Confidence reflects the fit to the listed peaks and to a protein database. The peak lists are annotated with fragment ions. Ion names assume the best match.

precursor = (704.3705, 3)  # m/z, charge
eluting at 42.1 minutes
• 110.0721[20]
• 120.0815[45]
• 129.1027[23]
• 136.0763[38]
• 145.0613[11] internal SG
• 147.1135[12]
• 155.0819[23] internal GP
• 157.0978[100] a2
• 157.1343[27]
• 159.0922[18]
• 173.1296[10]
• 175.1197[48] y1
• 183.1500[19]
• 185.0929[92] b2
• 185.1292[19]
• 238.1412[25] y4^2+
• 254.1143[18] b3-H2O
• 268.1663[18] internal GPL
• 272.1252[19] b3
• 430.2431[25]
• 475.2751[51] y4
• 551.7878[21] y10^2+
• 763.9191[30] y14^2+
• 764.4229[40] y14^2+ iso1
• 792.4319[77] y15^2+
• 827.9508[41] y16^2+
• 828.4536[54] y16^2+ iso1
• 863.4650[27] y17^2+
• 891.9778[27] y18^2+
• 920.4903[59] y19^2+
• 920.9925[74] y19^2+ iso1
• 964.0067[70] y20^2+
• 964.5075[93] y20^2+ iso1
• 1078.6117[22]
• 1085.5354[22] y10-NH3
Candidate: SPSGGAAGPLLTPSQSLDGSRR (high)
Modified residues: none; Chemical formula: C87H147N29O32; Calculated mass: 2110.0767 Da; Error: +6.1 ppm; Matched intensity: 79%; Backbone bonds with an ion: 10 of 21; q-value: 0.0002; Observed mass: 2110.090 Da

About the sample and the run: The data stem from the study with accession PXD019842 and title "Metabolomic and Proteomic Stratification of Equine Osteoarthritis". This sample is of Equus caballus origin. For digestion, trypsin was used. The mass spectrometer was Q Exactive.